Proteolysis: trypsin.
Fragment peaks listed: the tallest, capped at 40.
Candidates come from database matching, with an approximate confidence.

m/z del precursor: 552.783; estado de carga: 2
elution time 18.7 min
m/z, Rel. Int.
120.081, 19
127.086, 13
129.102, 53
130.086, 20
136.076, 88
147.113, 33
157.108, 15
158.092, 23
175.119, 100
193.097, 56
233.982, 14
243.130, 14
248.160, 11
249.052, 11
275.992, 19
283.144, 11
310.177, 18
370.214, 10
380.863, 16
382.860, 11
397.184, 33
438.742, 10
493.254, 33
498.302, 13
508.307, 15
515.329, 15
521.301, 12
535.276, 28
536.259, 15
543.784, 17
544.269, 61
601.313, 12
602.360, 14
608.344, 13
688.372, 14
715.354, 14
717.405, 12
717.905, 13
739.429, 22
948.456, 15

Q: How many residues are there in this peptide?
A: Residues: 9.

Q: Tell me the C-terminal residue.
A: R, arginine.

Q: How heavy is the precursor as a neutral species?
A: With 1.00728 as the proton mass, (m/z − 1.00728) × 2 = 1103.551 Da.

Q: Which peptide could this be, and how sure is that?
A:
1) RMEALNQSR [firm, 99%]

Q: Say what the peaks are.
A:
m/z 175.119: y1
m/z 688.372: y6
m/z 948.456: y8
m/z 601.313: b5
m/z 715.354: b6
m/z 157.108: y1-18
m/z 158.092: y1-17
m/z 544.269: parent-17^2

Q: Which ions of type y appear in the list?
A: y1, y6 and y8.

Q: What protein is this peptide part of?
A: protein-tyrosine-phosphatase (PTSG_01317, F2TZZ9, Salpingoeca rosetta), residues 425 to 433.

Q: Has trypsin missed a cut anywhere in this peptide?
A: 1 (after R1).